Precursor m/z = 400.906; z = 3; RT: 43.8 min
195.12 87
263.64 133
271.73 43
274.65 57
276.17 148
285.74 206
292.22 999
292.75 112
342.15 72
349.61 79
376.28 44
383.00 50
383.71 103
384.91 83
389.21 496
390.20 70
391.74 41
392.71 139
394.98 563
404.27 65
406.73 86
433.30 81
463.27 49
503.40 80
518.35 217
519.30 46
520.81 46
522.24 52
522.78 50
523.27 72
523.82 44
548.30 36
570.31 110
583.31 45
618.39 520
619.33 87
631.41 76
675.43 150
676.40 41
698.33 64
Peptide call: (tmtpro)-QHIELTR, probability 99%
Mods: a TMTpro tag on the N-terminus | Elemental formula: C46[13C]7H90N14[15N]2O15 | Intensity explained: 40% | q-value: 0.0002 | Precursor neutral mass: 1199.696 Da
Annotation:
195.12,y3++
276.17,y2
285.74,b2++
389.21,y3
390.20,y3 isotope
394.98,parent-H2O+++
406.73,b4++
433.30,b1
463.27,b5++
518.35,y4
519.30,y4 isotope
570.31,b2
631.41,y5

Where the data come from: The sample originates from Streptomyces formicae. Conditions of this sample: material: whole-cell biomass; medium: SFM agar; time: 5 days growth. The protease here was trypsin. Data were collected with CID fragmentation on Orbitrap Eclipse. Expect fragment mass errors of up to 0.5 m/z.